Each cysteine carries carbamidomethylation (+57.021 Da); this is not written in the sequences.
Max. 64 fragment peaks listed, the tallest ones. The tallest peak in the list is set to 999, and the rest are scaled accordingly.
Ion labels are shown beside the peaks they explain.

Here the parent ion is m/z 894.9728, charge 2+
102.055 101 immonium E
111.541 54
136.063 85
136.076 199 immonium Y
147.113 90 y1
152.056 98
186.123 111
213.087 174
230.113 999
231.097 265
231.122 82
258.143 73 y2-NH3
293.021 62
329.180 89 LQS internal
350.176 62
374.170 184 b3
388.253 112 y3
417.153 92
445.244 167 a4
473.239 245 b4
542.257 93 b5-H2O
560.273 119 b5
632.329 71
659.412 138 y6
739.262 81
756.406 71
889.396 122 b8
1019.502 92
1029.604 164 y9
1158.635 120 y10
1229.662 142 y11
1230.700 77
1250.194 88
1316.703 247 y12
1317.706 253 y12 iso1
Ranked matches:
- [Gln->pyro-Glu]-QVYVSAEELQSALLQK (prob. 90%)
- [Gln->pyro-Glu]-QVYVSAEEIQSALLQK (prob. 10%)
Mods: cyclisation to pyroglutamate on the N-terminus | Theoretical neutral mass: 1787.9305 Da | Precursor error: +0.3 ppm | Matched intensity: 51% | Precursor neutral mass: 1787.931 Da

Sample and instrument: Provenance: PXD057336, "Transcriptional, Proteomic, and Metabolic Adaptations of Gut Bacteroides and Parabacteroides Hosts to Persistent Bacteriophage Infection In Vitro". Proteins were cut into peptides with trypsin. Data were collected with HCD fragmentation on Orbitrap Exploris 480.